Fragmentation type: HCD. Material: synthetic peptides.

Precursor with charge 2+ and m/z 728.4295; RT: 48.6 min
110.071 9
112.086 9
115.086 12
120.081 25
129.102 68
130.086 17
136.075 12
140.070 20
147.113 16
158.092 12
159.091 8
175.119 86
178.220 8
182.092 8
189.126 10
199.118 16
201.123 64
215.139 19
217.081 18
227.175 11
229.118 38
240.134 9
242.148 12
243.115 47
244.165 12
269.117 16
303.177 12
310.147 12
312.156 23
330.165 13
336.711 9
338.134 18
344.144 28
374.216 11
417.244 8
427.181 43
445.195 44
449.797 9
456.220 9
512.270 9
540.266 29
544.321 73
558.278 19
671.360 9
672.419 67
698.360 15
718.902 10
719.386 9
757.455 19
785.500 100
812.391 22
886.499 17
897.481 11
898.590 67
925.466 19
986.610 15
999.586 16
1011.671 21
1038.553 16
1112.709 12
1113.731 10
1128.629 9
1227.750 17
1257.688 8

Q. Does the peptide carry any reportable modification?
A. Modifications to report: none.

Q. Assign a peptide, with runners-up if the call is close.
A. DIDTLILKGIAQR
P(correct): 0.99

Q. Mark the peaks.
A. 112.086 (imm R-NH3), 158.092 (y1-NH3), 175.119 (y1), 201.123 (a2), 215.139 (internal TL), 217.081 (internal DT), 227.175 (internal LI), 229.118 (b2), 242.148 (internal GIA), 303.177 (y2), 312.156 (internal IDT-H2O), 330.165 (internal IDT), 336.711 (y6^2), 344.144 (b3), 374.216 (y3), 427.181 (b4-H2O), 445.195 (b4), 449.797 (y8^2), 540.266 (b5-H2O), 544.321 (y5), 558.278 (b5), 671.360 (b6), 672.419 (y6), 785.500 (y7), 898.590 (y8), 1011.671 (y9), 1112.709 (y10), 1227.750 (y11)

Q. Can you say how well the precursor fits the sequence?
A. Compared with the calculated m/z (728.4301), the error amounts to -0.8 ppm.

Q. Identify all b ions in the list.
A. b2, b3, b4, b5 and b6.

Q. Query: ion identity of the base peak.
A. m/z 785.500 is due to y7, that is, the last 7 residues (LKGIAQR), charge 1+.